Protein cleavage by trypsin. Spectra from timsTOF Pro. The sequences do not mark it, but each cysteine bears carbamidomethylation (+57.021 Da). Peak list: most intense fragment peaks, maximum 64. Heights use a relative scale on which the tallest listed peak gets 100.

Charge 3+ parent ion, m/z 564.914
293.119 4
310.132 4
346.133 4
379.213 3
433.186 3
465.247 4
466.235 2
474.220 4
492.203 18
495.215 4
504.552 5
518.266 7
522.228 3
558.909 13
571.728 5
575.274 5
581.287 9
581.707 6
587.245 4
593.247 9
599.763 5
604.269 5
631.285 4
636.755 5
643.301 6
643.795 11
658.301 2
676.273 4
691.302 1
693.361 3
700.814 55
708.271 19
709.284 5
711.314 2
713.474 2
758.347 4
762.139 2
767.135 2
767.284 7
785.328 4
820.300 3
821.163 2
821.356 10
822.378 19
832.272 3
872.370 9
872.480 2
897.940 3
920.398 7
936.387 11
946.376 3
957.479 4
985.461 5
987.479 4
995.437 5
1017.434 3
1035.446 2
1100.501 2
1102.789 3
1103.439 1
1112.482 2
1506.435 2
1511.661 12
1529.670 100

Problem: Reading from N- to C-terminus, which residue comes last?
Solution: R (arginine).

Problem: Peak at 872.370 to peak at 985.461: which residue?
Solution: Gap of 113.091 observed, consistent with residue mass 113.084 for leucine or isoleucine (L/I).

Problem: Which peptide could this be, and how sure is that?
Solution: YEDLHVDIDTSDDR (0.99)

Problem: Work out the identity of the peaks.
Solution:
b2	293.119
y6-NH3++	346.133
y4	492.203
internal-EDLH	495.215
prec-H2O+++	558.909
y5	593.247
y11++	643.301
y12++	700.814
y6	708.271
y7	821.356
b7	872.370
y8	936.387
b8	985.461
y9-H2O	1017.434
y9	1035.446
b9	1100.501
y13-H2O	1511.661
y13	1529.670

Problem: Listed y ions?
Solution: y4, y5, y6, y7, y8, y9, y11, y12 and y13.

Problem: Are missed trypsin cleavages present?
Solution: No, none.